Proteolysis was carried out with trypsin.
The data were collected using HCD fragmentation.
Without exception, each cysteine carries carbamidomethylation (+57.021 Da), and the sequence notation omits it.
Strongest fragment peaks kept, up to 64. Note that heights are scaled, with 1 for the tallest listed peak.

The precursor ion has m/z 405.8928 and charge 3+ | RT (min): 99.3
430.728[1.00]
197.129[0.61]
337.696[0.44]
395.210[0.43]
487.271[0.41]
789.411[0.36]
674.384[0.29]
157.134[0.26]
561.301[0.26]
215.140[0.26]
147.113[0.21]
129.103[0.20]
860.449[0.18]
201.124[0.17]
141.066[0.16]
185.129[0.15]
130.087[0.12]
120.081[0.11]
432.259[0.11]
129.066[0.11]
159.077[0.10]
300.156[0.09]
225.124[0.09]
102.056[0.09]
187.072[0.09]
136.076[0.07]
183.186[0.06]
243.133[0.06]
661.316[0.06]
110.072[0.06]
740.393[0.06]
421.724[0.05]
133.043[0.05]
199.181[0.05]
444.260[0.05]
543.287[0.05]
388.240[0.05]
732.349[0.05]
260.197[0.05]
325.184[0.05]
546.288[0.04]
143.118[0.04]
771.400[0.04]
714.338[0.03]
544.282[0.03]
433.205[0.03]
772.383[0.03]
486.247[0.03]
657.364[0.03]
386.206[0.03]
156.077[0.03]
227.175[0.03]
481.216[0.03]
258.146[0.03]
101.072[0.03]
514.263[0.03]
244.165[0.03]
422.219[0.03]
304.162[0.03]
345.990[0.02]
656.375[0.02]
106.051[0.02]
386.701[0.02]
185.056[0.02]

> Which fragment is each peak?
147.113 -> y(1)+ +K, 432.259 -> y(3)+ +RE, 561.301 -> y(4)+ +E, 674.384 -> y(5)+ +L, 337.696 -> y(5)++, 789.411 -> y(6)+ +D, 395.210 -> y(6)++, 860.449 -> y(7)+ +A, 430.728 -> y(7)++, 487.271 -> y(8)++ +L, 325.184 -> y(8)+++, 243.133 -> b(2)+ +EL, 129.103 -> y(1)-H2O+, 130.087 -> y(1)-NH3+, 258.146 -> y(2)-H2O+, 543.287 -> y(4)-H2O+, 656.375 -> y(5)-H2O+, 657.364 -> y(5)-NH3+, 771.400 -> y(6)-H2O+, 772.383 -> y(6)-NH3+, 386.206 -> y(6)-H2O++, 386.701 -> y(6)-NH3++, 421.724 -> y(7)-H2O++, 422.219 -> y(7)-NH3++, 225.124 -> b(2)-H2O+, 102.056 -> a(1)+, 215.140 -> a(2)+, 157.134 -> internal LA-CO, 159.077 -> internal AD-CO, 185.129 -> internal LA, 187.072 -> internal AD, 199.181 -> internal LL-CO, 227.175 -> internal LL, 300.156 -> internal LAD, 514.263 -> internal DLER

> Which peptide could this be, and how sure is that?
ELLADLEREK
Confidence: 99%
Competing matches: none